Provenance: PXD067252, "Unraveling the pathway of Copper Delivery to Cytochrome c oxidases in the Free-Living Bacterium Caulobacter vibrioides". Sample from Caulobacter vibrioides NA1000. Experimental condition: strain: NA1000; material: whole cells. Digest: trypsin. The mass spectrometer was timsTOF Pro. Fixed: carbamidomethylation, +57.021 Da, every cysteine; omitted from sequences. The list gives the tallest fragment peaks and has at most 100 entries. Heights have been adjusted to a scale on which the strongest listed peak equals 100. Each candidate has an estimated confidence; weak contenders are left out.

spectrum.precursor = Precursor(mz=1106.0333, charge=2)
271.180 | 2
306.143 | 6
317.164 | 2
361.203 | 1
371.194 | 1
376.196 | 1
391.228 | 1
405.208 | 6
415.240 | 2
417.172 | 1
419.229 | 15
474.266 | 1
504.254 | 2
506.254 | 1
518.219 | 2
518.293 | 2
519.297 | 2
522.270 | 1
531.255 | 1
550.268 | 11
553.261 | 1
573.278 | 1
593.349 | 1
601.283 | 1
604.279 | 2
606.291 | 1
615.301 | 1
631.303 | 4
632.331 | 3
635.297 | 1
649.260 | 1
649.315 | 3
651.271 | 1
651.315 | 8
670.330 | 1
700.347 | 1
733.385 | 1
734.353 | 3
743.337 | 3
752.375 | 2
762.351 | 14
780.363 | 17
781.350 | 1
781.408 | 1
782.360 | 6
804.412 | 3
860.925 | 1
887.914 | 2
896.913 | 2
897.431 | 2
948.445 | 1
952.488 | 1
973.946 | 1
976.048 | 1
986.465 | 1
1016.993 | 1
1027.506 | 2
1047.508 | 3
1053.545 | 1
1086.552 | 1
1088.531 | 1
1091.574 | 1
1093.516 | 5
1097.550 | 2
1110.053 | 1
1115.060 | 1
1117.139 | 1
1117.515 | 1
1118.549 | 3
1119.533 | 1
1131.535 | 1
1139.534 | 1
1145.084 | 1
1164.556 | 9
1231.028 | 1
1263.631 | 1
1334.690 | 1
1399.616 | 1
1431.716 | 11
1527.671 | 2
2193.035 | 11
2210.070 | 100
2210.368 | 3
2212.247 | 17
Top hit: SAFLMTEPAVASSDATNIETR
Est. probability: 0.99
PTMs: none | Measured neutral mass: 2210.052 Da | Order taken from the database: S1-F3, P8-A9, S12-D14, E19-R21
Peak annotations: 405.208 is y3+, 518.293 is y4+, 632.331 is y5+, 733.385 is y6+, 804.412 is y7+, 1093.516 is y10+, 1164.556 is y11+, 1263.631 is y12+, 1431.716 is y14+, 896.913 is y17++, 306.143 is b3+, 419.229 is b4+, 550.268 is b5+, 651.315 is b6+, 780.363 is b7+, 948.445 is b9+, 1047.508 is b10+, 1118.549 is b11+, 615.301 is y5-NH3+, 887.914 is y17-H2O++, 762.351 is b7-H2O+, 522.270 is a5+